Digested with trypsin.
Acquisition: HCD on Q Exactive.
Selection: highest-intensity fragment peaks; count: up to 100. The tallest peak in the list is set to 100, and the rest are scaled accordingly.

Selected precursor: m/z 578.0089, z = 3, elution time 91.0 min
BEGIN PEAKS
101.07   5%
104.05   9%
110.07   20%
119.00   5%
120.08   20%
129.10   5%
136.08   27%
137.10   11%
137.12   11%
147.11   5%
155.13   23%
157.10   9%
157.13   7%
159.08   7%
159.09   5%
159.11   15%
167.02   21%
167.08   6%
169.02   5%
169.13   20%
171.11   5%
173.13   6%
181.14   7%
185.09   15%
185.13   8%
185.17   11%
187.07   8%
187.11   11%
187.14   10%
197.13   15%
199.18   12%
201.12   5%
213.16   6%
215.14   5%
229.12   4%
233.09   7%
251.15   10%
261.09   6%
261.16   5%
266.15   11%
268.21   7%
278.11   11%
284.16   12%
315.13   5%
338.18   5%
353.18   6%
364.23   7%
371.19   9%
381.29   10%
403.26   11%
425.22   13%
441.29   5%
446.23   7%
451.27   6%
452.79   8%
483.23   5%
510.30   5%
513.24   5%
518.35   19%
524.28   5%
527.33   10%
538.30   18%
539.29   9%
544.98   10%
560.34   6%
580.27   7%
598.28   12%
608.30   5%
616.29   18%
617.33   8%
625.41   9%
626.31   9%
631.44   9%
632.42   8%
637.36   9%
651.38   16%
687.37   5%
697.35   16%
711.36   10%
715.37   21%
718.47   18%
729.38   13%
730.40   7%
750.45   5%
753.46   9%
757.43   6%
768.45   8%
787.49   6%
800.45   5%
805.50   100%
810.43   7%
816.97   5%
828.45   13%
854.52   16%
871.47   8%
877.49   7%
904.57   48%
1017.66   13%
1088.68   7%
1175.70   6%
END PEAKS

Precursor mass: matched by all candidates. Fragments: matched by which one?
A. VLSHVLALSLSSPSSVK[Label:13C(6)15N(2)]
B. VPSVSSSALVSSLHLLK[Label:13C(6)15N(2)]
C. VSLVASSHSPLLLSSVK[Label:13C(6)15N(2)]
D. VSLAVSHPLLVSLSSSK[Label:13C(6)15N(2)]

Option B: VPSVSSSALVSSLHLLK[Label:13C(6)15N(2)]. b and y ions with a match: 3 for A, 17 for B, 5 for C and 4 for D.

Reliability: 0.99
What each peak is: 155.13 y1; 268.21 y2; 381.29 y3; 518.35 y4; 631.44 y5; 718.47 y6; 805.50 y7; 403.26 y7²⁺; 904.57 y8; 452.79 y8²⁺; 1017.66 y9; 768.45 y15²⁺; 816.97 y16²⁺; 544.98 y16³⁺; 197.13 b2; 284.16 b3; 715.37 b8; 828.45 b9; 137.12 y1-H2O; 787.49 y7-H2O; 266.15 b3-H2O; 626.31 b7-H2O; 697.35 b8-H2O; 810.43 b9-H2O; 169.13 a2; 687.37 a8; 800.45 a9; 157.10 PS-CO internal; 157.13 AL-CO internal; 159.08 SA internal; 159.11 SV-CO internal; 167.08 PS-H2O internal; 173.13 SL-CO internal; 185.09 PS internal; 185.13 AL internal; 185.17 LV-CO internal; 187.11 SV internal; 201.12 SL internal; 213.16 LV internal; 251.15 LH internal; 338.18 SLH internal; 364.23 LHL internal; 371.19 PSVS internal; 425.22 SSLH internal; 451.27 SLHL internal; 110.07 imm(H)